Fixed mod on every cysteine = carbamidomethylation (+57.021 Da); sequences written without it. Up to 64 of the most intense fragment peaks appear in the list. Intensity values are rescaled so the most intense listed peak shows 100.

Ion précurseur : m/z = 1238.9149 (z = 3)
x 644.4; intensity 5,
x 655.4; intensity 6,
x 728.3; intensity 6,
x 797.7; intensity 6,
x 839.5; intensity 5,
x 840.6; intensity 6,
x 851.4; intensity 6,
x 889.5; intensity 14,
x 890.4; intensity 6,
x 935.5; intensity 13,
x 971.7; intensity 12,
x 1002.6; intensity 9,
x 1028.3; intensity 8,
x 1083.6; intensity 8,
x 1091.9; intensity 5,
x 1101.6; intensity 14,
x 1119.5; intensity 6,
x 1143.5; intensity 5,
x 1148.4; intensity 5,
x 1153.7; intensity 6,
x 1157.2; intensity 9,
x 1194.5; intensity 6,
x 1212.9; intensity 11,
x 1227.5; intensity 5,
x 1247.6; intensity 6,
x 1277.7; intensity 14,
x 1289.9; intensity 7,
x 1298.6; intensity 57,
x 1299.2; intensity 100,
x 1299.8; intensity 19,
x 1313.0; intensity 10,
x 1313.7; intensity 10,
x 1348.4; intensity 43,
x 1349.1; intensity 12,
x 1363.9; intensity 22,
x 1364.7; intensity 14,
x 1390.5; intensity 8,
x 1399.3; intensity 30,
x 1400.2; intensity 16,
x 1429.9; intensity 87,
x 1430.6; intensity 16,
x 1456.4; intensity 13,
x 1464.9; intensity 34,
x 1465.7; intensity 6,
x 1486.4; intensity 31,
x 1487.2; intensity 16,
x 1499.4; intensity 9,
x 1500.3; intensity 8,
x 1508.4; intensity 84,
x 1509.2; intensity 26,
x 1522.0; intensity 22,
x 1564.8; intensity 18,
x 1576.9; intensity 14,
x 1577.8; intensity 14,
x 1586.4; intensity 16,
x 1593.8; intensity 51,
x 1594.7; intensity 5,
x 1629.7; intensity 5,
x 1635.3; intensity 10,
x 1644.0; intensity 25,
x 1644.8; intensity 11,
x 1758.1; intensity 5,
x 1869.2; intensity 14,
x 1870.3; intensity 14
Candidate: ISDITGLSMATAEELQIANYGLGGQYEPHFDFAR
Conf.: 90%
Modifications: none | Formula: C165H248N42O54S | Theoretical neutral mass: 3713.7672 Da | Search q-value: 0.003 | Residues the ladder does not order: I1-S2, D3-I4, T5-G6, I17-Y20, G21-E27, P28-R34
What each peak is: 797.7 = y_14++ | 889.5 = y_7 | 890.4 = y_7 13C | 1028.3 = y_18++ | 1091.9 = y_19++ | 1143.5 = b_12-H2O | 1148.4 = y_20++ | 1212.9 = y_21++ | 1277.7 = y_22++ | 1313.0 = y_23++ | 1363.9 = y_24++ | 1399.3 = y_25++ | 1464.9 = y_26++ | 1499.4 = y_27-H2O++ | 1508.4 = y_27++ | 1522.0 = b_29-H2O++ | 1564.8 = y_28++ | 1593.8 = y_14 | 1594.7 = y_14 13C | 1644.0 = y_30++ | 1758.1 = y_32++

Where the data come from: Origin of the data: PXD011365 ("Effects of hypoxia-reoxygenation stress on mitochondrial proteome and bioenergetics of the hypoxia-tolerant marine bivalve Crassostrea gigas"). The sample derives from Magallana gigas. Proteins were digested with trypsin. MS2 resolution: low (0.5 m/z tolerance).